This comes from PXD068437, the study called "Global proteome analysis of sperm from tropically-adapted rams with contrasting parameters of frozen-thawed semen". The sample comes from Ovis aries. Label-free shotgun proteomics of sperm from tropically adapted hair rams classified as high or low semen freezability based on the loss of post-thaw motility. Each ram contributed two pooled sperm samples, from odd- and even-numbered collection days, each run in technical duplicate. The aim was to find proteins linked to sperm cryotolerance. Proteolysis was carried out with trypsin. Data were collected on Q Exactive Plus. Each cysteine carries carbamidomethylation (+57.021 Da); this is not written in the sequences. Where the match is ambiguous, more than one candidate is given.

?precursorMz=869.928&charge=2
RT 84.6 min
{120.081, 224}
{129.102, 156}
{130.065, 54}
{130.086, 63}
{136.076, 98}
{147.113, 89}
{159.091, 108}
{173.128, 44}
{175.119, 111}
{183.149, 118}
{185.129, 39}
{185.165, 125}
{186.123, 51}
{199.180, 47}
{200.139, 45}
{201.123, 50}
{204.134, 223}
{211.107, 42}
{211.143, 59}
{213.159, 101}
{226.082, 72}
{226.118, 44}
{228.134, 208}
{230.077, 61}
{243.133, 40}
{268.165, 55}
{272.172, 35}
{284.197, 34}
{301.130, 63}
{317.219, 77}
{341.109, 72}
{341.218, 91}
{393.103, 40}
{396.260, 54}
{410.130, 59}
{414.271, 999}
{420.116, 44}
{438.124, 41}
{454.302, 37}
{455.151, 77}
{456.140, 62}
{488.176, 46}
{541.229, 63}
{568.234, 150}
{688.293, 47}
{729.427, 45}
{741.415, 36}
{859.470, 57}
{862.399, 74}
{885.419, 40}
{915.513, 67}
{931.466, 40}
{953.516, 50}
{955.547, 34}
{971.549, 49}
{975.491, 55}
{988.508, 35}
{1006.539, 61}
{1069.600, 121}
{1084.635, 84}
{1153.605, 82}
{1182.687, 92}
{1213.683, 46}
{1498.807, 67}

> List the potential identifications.
ENDNLFFMNSIPLGK, probability 99%

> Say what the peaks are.
m/z 147.113: y1+
m/z 204.134: y2+
m/z 317.219: y3+
m/z 414.271: y4+
m/z 859.470: y8+
m/z 1006.539: y9+
m/z 1153.605: y10+
m/z 129.102: y1-H2O+
m/z 130.086: y1-NH3+
m/z 186.123: y2-H2O+
m/z 396.260: y4-H2O+
m/z 226.082: b2-H2O+
m/z 341.109: b3-H2O+
m/z 455.151: b4-H2O+
m/z 456.140: b4-NH3+
m/z 568.234: b5-H2O+
m/z 173.128: int(SI-CO)
m/z 183.149: int(IP-CO)
m/z 200.139: int(NL-CO)
m/z 201.123: int(SI)
m/z 211.143: int(IP)
m/z 228.134: int(NL)
m/z 230.077: int(ND)
m/z 268.165: int(PLG)
m/z 120.081: immonium F

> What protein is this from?
DnaJ homolog subfamily B member 13 (JEQ12_006355, A0A836A070), residues 672 to 686 (shared; other genes: 1).

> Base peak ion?
mz=414.271; ion=y4+; description=the last 4 residues (PLGK), charge 1+

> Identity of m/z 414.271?
m/z 414.271 represents y4+, namely the last 4 residues (PLGK), charge 1+.

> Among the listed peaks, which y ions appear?
y1, y2, y3, y4, y8, y9 and y10.